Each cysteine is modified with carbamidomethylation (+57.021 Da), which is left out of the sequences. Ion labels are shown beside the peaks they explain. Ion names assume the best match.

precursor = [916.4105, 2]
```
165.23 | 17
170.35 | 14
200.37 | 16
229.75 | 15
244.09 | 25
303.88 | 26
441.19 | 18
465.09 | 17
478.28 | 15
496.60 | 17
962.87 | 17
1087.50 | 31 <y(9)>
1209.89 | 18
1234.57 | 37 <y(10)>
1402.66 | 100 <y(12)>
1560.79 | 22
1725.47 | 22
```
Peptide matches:
- GENEPAFDTYDFTVAR [tentative, 60%]
- anything else [tentative, 40%]

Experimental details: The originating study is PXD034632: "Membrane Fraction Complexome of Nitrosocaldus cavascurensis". Derived from Candidatus Nitrosocaldus cavascurensis. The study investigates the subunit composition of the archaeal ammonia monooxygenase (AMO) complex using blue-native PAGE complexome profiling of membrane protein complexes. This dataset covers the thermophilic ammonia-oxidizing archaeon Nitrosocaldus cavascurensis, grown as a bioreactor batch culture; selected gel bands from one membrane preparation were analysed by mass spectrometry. Conditions of this sample: material: cell membrane fraction; medium: freshwater medium with 1 mM ammonium chloride and 1 mM pyruvate; setting: bioreactor batch culture at 68 °C, pH 7.0; extract: n-dodecyl-beta-D-maltoside solubilized membrane proteins, blue-native PAGE gel bands. Proteolytic enzyme: trypsin. The instrument used was Q Exactive HF. Fragments with a clear isotope pattern were recalculated as singly charged ions.